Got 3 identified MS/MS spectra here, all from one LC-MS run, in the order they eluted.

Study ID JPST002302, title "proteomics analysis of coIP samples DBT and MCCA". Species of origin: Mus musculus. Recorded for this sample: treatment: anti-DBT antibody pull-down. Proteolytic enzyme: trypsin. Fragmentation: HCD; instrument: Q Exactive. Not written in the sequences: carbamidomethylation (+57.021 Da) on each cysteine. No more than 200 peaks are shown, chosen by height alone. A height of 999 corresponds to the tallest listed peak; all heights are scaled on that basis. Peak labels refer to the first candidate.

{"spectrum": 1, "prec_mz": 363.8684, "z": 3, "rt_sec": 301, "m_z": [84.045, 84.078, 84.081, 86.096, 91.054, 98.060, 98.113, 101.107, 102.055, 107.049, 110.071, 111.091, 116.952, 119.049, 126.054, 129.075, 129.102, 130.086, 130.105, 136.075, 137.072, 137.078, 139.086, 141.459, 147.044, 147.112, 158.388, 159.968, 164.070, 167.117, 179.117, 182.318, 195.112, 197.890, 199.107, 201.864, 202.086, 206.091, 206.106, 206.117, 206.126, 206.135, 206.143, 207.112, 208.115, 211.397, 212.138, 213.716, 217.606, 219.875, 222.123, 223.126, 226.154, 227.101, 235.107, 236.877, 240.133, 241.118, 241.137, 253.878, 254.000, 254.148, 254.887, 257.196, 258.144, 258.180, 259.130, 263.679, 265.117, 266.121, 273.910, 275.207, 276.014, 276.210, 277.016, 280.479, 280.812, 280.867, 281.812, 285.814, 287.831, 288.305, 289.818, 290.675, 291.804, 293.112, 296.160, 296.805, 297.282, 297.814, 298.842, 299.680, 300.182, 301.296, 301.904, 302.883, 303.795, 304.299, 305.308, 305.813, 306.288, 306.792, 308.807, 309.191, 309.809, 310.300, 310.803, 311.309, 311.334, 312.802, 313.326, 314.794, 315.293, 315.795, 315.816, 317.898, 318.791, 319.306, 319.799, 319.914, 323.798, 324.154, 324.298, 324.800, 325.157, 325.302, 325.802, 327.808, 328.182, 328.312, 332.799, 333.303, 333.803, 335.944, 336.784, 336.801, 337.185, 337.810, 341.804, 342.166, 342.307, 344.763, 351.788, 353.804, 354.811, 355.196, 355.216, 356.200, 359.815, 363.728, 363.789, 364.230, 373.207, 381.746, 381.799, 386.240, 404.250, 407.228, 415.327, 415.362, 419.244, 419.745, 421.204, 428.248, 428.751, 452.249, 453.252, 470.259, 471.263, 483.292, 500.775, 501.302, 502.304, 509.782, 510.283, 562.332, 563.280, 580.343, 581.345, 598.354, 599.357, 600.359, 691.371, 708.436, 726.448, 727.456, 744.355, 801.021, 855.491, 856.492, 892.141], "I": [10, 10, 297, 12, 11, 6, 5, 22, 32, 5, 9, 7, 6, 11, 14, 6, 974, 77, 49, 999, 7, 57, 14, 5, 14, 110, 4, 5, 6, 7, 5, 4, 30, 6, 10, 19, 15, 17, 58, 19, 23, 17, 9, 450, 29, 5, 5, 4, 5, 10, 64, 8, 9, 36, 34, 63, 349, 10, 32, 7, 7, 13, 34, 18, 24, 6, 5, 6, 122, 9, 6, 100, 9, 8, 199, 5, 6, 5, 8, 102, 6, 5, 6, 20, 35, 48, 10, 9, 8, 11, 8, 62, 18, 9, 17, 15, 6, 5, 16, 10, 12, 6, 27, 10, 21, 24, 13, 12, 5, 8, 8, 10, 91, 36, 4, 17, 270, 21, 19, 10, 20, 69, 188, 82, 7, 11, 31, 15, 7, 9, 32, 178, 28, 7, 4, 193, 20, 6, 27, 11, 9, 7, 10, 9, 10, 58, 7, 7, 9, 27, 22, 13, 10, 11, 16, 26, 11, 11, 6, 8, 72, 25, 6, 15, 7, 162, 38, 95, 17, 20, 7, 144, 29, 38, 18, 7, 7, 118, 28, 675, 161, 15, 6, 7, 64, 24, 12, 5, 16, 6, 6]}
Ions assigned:
m/z 84.05: immonium E-H2O
m/z 84.08: immonium K-NH3
m/z 101.11: immonium K
m/z 102.06: immonium E
m/z 129.10: y1-H2O
m/z 130.09: y1-NH3
m/z 130.11: y1-H2O isotope
m/z 136.08: immonium Y
m/z 137.08: immonium Y isotope
m/z 147.11: y1
m/z 167.12: internal-PP-CO
m/z 195.11: internal-PP
m/z 199.11: internal-PE-CO
m/z 207.11: a2
m/z 208.12: a2 isotope
m/z 226.15: internal-KP
m/z 227.10: internal-PE
m/z 235.11: b2
m/z 240.13: internal-EK-H2O
m/z 241.14: internal-EK-H2O isotope
m/z 257.20: y2-H2O
m/z 258.14: internal-EK
m/z 258.18: y2-NH3
m/z 265.12: internal-YE-CO
m/z 266.12: internal-YE-CO isotope
m/z 275.21: y2
m/z 276.21: y2 isotope
m/z 290.68: y5-H2O^2+
m/z 293.11: internal-YE
m/z 299.68: y5^2+
m/z 300.18: y5^2+ isotope
m/z 324.15: internal-PPE
m/z 325.16: internal-PPE isotope
m/z 337.19: internal-EKP-H2O
m/z 355.20: internal-EKP
m/z 355.22: y6-NH3^2+
m/z 356.20: internal-EKP isotope
m/z 386.24: y3-H2O
m/z 404.25: y3
m/z 419.24: y7-H2O^2+
m/z 419.75: y7-H2O^2+ isotope
m/z 421.20: internal-YEK
m/z 428.25: y7^2+
m/z 428.75: y7^2+ isotope
m/z 452.25: internal-EKPP
m/z 453.25: internal-EKPP isotope
m/z 483.29: y4-H2O
m/z 500.78: y8-H2O^2+
m/z 501.30: y4
m/z 502.30: y4 isotope
m/z 509.78: y8^2+
m/z 510.28: y8^2+ isotope
m/z 580.34: y5-H2O
m/z 581.35: y5-H2O isotope
m/z 598.35: y5
m/z 599.36: y5 isotope
m/z 600.36: y5 2nd isotope
m/z 708.44: y6-H2O
m/z 726.45: y6
m/z 727.46: y6 isotope
m/z 855.49: y7
m/z 856.49: y7 isotope
Peptide: AYEKPPEKK
Match confidence: high
Matched intensity: 67% | Organism: Mus musculus | Observed mass: 1088.583 Da

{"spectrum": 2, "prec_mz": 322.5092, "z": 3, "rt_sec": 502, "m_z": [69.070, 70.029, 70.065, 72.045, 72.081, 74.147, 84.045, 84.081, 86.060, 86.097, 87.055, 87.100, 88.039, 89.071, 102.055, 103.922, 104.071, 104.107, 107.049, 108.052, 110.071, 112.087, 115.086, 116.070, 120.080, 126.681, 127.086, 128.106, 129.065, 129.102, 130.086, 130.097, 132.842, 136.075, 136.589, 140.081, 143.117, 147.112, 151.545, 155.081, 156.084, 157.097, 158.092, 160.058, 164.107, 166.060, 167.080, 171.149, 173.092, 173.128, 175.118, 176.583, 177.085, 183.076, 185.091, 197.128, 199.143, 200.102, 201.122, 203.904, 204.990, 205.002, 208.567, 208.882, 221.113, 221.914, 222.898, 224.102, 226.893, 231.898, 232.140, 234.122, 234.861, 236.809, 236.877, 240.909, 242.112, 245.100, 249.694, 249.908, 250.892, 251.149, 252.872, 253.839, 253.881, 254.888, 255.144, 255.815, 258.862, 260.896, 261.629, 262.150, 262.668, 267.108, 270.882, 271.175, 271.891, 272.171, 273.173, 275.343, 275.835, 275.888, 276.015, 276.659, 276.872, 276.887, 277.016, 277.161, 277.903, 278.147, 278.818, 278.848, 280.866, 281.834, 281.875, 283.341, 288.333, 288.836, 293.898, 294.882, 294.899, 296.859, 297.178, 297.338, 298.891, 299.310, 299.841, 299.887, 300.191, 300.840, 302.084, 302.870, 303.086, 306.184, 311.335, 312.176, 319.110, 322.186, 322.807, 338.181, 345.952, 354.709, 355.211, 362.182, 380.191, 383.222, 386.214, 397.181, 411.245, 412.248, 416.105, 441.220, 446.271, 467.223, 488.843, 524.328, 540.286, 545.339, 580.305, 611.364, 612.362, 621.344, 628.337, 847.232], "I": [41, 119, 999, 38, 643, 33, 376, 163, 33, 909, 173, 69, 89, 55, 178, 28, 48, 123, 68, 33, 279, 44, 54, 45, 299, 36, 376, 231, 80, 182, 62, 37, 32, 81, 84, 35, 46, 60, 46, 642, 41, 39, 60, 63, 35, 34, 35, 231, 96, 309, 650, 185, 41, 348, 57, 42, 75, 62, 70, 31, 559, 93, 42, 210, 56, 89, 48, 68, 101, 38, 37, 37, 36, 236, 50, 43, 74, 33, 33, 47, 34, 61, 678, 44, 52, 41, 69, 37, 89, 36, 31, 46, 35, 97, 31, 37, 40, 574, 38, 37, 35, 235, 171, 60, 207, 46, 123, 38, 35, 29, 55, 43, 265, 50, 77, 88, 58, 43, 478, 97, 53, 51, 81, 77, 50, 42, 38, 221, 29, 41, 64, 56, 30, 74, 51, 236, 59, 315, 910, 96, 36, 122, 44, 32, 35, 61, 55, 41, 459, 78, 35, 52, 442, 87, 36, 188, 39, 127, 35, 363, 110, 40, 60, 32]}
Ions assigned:
m/z 70.07: immonium P
m/z 84.05: immonium E-H2O
m/z 86.10: immonium L/I
m/z 87.06: immonium N
m/z 87.10: immonium L/I isotope
m/z 102.06: immonium E
m/z 110.07: immonium H
m/z 112.09: immonium R-NH3
m/z 136.59: y2^2+
m/z 158.09: y1-NH3
m/z 173.13: a2
m/z 175.12: y1
m/z 201.12: b2
m/z 255.14: y2-NH3
m/z 272.17: y2
m/z 273.17: y2 isotope
m/z 338.18: b3
m/z 362.18: internal-LHE-H2O
m/z 380.19: internal-LHE
m/z 386.21: y3
m/z 467.22: b4
m/z 580.31: b5
m/z 628.34: y5
Peptide: SLHELNPR
Match confidence: high
Matched intensity: 25% | Organism: Mus musculus | Observed mass: 964.506 Da

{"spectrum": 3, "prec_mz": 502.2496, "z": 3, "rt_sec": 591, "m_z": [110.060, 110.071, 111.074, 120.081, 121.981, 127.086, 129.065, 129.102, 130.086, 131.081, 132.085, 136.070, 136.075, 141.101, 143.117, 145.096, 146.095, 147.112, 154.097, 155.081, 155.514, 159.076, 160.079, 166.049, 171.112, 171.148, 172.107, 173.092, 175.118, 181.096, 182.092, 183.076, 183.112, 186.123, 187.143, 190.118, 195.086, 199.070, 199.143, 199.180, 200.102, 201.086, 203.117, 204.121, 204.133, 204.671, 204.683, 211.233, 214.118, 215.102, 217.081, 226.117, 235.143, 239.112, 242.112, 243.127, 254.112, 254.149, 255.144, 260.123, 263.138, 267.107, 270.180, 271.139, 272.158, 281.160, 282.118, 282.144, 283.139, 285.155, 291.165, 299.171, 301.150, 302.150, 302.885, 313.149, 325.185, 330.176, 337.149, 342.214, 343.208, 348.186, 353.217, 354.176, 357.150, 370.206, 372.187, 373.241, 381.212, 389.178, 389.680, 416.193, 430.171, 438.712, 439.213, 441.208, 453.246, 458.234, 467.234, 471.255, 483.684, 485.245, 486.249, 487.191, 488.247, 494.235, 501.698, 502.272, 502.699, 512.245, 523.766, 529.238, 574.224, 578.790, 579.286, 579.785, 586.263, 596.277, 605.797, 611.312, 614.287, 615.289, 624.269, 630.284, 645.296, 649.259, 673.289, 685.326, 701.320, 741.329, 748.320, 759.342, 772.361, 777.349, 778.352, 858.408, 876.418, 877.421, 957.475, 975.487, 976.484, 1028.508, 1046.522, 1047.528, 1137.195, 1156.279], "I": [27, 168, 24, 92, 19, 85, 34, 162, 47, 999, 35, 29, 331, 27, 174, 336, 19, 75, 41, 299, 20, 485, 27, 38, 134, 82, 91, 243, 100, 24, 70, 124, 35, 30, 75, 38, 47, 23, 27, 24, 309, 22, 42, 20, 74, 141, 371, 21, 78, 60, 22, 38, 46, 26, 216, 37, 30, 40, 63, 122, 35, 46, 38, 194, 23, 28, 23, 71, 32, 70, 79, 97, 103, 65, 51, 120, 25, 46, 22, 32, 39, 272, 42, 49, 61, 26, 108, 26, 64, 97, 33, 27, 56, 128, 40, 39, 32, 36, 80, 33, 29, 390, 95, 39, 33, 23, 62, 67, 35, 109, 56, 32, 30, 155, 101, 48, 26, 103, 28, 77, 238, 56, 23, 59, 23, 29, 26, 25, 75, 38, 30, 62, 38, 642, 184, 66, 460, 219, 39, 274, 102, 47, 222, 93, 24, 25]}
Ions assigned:
m/z 110.07: immonium H
m/z 111.07: immonium H isotope
m/z 129.10: y1-H2O
m/z 130.09: y1-NH3
m/z 131.08: a2
m/z 132.09: a2 isotope
m/z 136.08: immonium Y
m/z 143.12: internal-AV-CO
m/z 145.10: internal-AT-CO
m/z 147.11: y1
m/z 155.08: internal-AT-H2O
m/z 159.08: b2
m/z 160.08: b2 isotope
m/z 171.11: internal-AV
m/z 171.15: internal-VV-CO
m/z 172.11: internal-AQ-CO
m/z 173.09: internal-AT
m/z 186.12: y2-H2O
m/z 195.09: internal-HG
m/z 199.14: internal-VV
m/z 200.10: internal-AQ
m/z 204.13: y2
m/z 235.14: internal-VY-CO
m/z 239.11: internal-EH-CO
m/z 242.11: b3-H2O
m/z 243.13: y5^2+
m/z 260.12: b3
m/z 263.14: internal-VY
m/z 267.11: internal-EH
m/z 270.18: internal-AVV
m/z 271.14: internal-AQA
m/z 282.12: internal-HGS
m/z 283.14: internal-TAQ-H2O
m/z 291.17: y3
m/z 299.17: internal-QAV
m/z 301.15: internal-TAQ
m/z 313.15: b4-H2O
m/z 330.18: y4-H2O
m/z 348.19: y4
m/z 370.21: internal-AQAV
m/z 372.19: internal-ATAQ
m/z 389.18: y7^2+
m/z 389.68: y7^2+ isotope
m/z 430.17: internal-YEH
m/z 438.71: y8^2+
m/z 439.21: y8^2+ isotope
m/z 441.21: b5-H2O
m/z 467.23: y5-H2O
m/z 485.25: y5
m/z 486.25: y5 isotope
m/z 487.19: internal-YEHG
m/z 488.25: y9^2+
m/z 512.25: b6-H2O
m/z 523.77: y10^2+
m/z 529.24: internal-VYEH
m/z 578.79: y11-H2O^2+
m/z 579.29: y11-H2O^2+ isotope
m/z 579.79: y11-H2O^2+ 2nd isotope
m/z 596.28: y6-H2O
m/z 611.31: b7-H2O
m/z 614.29: y6
m/z 615.29: y6 isotope
m/z 759.34: y7-H2O
m/z 777.35: y7
m/z 778.35: y7 isotope
m/z 858.41: y8-H2O
m/z 876.42: y8
m/z 877.42: y8 isotope
m/z 957.48: y9-H2O
m/z 975.49: y9
m/z 976.48: y9 isotope
m/z 1028.51: y10-H2O
m/z 1046.52: y10
m/z 1047.53: y10 isotope
Peptide: SATAQAVVYEHGSGK
Match confidence: high
Matched intensity: 75% | Organism: Mus musculus | Observed mass: 1503.727 Da